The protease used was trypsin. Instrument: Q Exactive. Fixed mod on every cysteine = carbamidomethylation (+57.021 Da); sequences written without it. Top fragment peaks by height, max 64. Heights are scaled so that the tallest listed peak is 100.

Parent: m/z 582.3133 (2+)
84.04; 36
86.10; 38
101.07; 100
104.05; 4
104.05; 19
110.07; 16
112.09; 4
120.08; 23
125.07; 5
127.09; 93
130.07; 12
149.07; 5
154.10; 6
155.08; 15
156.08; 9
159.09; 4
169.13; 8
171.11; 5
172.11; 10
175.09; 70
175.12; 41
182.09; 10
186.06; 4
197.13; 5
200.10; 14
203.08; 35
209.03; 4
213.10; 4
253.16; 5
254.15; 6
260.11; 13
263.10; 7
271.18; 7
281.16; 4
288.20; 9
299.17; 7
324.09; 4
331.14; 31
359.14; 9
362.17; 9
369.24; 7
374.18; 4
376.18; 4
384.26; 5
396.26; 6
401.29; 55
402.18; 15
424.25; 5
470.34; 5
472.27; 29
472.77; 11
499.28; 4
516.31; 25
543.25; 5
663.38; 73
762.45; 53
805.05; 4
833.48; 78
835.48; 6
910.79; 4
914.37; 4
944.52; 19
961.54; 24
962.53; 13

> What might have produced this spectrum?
{"AMQAVFDLIR": 0.99}

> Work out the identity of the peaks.
m/z 84.04: immonium Q-17
m/z 86.10: immonium L/I
m/z 101.07: immonium Q
m/z 104.05: immonium M
m/z 112.09: immonium R-17
m/z 120.08: immonium F
m/z 171.11: internal AV
m/z 172.11: internal QA-28
m/z 175.09: a2
m/z 175.12: y1
m/z 200.10: internal QA
m/z 203.08: b2
m/z 260.11: internal MQ
m/z 263.10: internal FD
m/z 271.18: y2-17
m/z 288.20: y2
m/z 299.17: internal QAV
m/z 331.14: b3
m/z 362.17: internal VFD
m/z 374.18: a4
m/z 376.18: internal FDL
m/z 384.26: y3-17
m/z 401.29: y3
m/z 402.18: b4
m/z 472.27: y8-18^2
m/z 516.31: y4
m/z 663.38: y5
m/z 762.45: y6
m/z 833.48: y7
m/z 944.52: y8-17
m/z 961.54: y8

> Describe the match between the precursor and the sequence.
Calculated m/z 582.3157 implies an error of -4.1 ppm.